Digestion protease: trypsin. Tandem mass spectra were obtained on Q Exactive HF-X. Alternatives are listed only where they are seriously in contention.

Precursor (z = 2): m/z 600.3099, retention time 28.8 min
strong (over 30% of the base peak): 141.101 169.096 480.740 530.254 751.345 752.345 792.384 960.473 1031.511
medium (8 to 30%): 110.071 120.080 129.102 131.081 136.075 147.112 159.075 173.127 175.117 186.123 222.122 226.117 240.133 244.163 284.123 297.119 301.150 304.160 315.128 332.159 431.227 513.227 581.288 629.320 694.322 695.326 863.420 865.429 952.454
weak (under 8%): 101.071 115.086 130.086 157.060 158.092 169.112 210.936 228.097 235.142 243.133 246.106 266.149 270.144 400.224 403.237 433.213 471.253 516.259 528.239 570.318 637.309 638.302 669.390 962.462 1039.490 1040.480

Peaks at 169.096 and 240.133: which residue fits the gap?
That is a gap of 71.037, so it matches alanine (A) (residue mass 71.037).

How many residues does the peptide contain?
11 residues long.

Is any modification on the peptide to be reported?
No, none to report.

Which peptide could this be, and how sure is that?
APAPAYVPEER (0.90)

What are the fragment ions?
* 175.117 = y_1+
* 304.160 = y_2+
* 530.254 = y_4+
* 629.320 = y_5+
* 792.384 = y_6+
* 863.420 = y_7+
* 960.473 = y_8+
* 480.740 = y_8++
* 1031.511 = y_9+
* 516.259 = y_9++
* 169.096 = b_2+
* 240.133 = b_3+
* 158.092 = y_1-NH3+
* 513.227 = y_4-NH3+
* 222.122 = b_3-H2O+
* 141.101 = a_2+
* 266.149 = int PAP
* 332.159 = int PAY
* 431.227 = int PAYV
* 136.075 = imm Y

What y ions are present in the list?
y1, y2, y4, y5, y6, y7, y8 and y9.

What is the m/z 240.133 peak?
The signal at m/z 240.133 corresponds to b_3+, namely the first 3 residues (APA), charge 1+.

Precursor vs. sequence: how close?
The expected m/z is 600.3064, making the error +5.8 ppm.